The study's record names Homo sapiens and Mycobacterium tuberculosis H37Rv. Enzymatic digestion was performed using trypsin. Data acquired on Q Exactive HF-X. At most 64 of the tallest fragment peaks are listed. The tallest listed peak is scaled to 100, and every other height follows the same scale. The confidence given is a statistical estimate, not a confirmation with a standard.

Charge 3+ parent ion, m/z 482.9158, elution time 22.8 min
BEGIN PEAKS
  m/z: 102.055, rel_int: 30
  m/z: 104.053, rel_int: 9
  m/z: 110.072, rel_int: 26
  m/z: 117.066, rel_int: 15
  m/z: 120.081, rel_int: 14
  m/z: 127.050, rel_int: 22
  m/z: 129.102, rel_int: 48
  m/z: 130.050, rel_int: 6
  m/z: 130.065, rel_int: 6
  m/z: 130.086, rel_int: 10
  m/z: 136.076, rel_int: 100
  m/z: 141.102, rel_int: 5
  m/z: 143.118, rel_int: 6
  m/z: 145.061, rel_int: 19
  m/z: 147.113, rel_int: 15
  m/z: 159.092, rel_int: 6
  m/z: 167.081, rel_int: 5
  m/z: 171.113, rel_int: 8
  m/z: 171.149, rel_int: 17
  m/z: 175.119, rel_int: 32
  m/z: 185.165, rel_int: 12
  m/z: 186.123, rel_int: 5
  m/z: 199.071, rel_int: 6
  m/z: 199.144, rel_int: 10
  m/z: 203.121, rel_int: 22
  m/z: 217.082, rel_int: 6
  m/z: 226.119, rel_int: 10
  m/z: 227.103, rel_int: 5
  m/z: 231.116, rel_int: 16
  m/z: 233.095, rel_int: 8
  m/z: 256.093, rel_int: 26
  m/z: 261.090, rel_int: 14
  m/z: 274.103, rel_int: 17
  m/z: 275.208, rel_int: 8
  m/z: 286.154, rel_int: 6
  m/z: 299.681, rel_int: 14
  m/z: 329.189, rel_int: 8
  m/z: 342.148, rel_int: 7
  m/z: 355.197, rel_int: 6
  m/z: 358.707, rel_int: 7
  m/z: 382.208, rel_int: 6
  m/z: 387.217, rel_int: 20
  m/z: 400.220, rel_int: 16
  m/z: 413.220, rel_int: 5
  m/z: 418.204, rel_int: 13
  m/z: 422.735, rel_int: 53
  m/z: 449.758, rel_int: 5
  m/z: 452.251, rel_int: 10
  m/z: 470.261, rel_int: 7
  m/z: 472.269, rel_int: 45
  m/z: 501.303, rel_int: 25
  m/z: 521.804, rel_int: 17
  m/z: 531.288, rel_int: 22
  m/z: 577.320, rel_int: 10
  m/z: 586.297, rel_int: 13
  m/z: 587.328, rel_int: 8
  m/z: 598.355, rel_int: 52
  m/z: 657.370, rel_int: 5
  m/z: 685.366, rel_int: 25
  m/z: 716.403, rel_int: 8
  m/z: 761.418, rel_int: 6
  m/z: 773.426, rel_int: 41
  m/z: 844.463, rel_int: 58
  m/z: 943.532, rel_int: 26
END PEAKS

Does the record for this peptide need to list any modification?
Yes. On the peptide: carbamidomethylation on K9.

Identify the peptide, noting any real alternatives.
GSEMVVAGK(cam)LQDR
Confidence: 90%

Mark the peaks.
102.055 [imm(E)], 104.053 [imm(M)], 117.066 [a2], 127.050 [b2-H2O], 143.118 [internal VA-CO], 145.061 [b2], 171.113 [internal VA], 171.149 [internal VV-CO], 175.119 [y1], 199.071 [internal SE-H2O], 199.144 [internal VV], 203.121 [internal MV-CO], 217.082 [internal SE], 231.116 [internal MV], 233.095 [internal EM-CO], 256.093 [b3-H2O], 261.090 [internal EM], 274.103 [b3], 358.707 [y5++], 387.217 [y6++], 418.204 [y3], 422.735 [y7++], 472.269 [y8++], 521.804 [y9++], 531.288 [y4], 587.328 [y10++], 716.403 [y5], 773.426 [y6], 844.463 [y7], 943.532 [y8]

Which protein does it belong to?
Inter-alpha-trypsin inhibitor heavy chain H4 (ITIH4, Q14624, Homo sapiens), residues 488 to 500.

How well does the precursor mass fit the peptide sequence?
Since the calculated m/z is 482.9172, the error works out to -2.8 ppm.